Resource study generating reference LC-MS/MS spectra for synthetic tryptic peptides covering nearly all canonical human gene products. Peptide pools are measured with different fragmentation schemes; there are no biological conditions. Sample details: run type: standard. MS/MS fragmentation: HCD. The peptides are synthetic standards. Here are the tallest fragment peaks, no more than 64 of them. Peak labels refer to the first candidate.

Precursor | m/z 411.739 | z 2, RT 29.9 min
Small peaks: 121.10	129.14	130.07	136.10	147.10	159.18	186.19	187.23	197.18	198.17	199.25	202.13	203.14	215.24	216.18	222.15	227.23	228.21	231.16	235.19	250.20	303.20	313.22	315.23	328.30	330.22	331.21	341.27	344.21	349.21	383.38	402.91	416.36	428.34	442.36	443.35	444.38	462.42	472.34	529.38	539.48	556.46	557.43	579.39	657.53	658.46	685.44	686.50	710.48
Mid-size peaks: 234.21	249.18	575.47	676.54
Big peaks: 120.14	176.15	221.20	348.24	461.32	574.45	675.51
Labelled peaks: no ion series assigned
Leading candidate: FTIINSK (0.60)
Measured neutral mass: 821.463 Da